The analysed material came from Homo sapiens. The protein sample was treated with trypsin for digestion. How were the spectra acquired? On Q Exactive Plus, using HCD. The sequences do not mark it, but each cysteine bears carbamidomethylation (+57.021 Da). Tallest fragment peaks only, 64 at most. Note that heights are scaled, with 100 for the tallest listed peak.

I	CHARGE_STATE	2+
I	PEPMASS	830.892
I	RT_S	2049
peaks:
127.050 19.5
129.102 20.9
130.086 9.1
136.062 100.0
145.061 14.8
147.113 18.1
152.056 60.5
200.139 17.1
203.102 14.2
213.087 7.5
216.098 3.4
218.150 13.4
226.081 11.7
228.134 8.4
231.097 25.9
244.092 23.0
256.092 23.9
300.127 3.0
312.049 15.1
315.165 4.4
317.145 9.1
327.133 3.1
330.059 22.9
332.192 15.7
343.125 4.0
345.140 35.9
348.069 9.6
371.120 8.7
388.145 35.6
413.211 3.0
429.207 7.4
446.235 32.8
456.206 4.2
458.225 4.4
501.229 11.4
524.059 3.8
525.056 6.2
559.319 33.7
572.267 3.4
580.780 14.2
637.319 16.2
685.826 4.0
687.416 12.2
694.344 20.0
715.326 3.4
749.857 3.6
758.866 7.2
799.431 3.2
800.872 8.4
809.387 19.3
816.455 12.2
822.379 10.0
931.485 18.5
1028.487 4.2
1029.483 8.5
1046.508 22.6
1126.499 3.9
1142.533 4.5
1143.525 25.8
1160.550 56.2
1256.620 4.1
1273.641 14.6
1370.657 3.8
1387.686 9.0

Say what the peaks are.
m/z 1160.55: y10+
m/z 388.15: b3+
m/z 559.32: y5+
m/z 446.24: y4+
m/z 1143.53: y10-NH3+
m/z 256.09: b2-H2O+
m/z 244.09: internal EN
m/z 1046.51: y9+
m/z 129.10: y1-H2O+
m/z 694.34: y12++
m/z 931.49: y8+
m/z 147.11: y1+
m/z 200.14: y2-H2O+
m/z 637.32: y11++
m/z 332.19: y3+
m/z 145.06: b1+
m/z 1273.64: y11+
m/z 580.78: y10++
m/z 218.15: y2+
m/z 687.42: y6+
m/z 816.46: y7+
m/z 226.08: internal EN-H2O
m/z 501.23: b4+
m/z 822.38: precursor-NH3++
m/z 130.09: y1-NH3+
m/z 1387.69: y12+
m/z 371.12: b3-NH3+
m/z 1029.48: y9-NH3+
m/z 228.13: internal NL
m/z 429.21: y4-NH3+
m/z 758.87: y13++
m/z 1142.53: y10-H2O+
m/z 315.17: y3-NH3+
m/z 1256.62: y11-NH3+
m/z 685.83: y12-NH3++
m/z 1370.66: y12-NH3+
m/z 749.86: y13-H2O++
m/z 216.10: internal EN-CO
m/z 572.27: y10-NH3++
m/z 799.43: y7-NH3+
m/z 300.13: internal NNA
m/z 413.21: internal LNNA

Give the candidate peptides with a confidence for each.
[+43.0058]-TENLNDDEKLNNAK
How sure: probable, 90%